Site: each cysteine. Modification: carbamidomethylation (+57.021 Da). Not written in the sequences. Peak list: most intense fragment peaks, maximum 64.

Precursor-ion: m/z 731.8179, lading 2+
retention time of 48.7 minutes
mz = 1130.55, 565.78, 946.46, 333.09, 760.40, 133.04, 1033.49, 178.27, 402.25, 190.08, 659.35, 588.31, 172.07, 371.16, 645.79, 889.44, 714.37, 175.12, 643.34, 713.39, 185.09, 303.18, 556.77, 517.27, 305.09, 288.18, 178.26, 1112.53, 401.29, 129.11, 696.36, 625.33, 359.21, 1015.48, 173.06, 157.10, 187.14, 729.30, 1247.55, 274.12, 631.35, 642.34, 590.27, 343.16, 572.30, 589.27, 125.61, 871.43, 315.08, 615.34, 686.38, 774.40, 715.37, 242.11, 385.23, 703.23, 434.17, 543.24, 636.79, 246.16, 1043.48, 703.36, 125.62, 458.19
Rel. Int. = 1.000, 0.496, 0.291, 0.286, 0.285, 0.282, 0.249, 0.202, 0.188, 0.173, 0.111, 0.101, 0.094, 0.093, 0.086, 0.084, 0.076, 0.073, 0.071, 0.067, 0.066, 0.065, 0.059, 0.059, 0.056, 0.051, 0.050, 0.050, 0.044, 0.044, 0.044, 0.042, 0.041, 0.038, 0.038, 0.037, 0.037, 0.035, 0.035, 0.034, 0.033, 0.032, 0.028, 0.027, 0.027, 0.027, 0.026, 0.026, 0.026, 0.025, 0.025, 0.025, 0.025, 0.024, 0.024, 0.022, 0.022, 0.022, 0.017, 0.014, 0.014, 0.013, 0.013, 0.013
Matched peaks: 175.12 y1 +R, 246.16 y2 +A, 303.18 y3 +G, 402.25 y4 +V, 517.27 y5 +D, 588.31 y6 +A, 659.35 y7 +A, 760.40 y8 +T, 889.44 y9 +E, 946.46 y10 +G, 1033.49 y11 +S, 1130.55 y12 +P, 565.78 y12²⁺, 645.79 y13²⁺ +C, 173.06 b2 +DG, 333.09 b3 +C, 703.23 b7, 871.43 y9-H2O, 1015.48 y11-H2O, 1112.53 y12-H2O, 556.77 y12-H2O²⁺, 636.79 y13-H2O²⁺, 315.08 b3-H2O, 305.09 a3, 157.10 VG internal, 185.09 PS internal, 242.11 PSG internal, 343.16 ADVG internal, 371.16 PSGE internal, 543.24 PSGETA internal, 133.04 Imm-C(cam)
Possible sequences:
  DGCPSGETAADVGAR	0.99
Elemental formula: C56H91N19O25S | Theoretical neutral mass: 1461.6154 Da | Precursor mass error: +4.0 ppm | Matched intensity: 74% | Bonds covered: 13 of 14 | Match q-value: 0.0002 | Taxon: Rhizobium etli | Precursor neutral mass: 1461.621 Da

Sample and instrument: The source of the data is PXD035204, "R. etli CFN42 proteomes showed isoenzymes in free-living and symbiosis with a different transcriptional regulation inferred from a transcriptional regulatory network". The specimen is from Rhizobium etli CFN 42. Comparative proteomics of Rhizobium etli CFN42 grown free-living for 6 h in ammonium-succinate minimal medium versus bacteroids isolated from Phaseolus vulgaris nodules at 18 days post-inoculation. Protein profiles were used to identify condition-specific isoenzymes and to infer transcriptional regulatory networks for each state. Experimental condition: strain: CFN42; material: bacteroids from root nodules; setting: symbiosis with Phaseolus vulgaris; time: 18 days post-inoculation. The digest was prepared with trypsin. For these measurements the instrument was LTQ and fragmentation was done by HCD.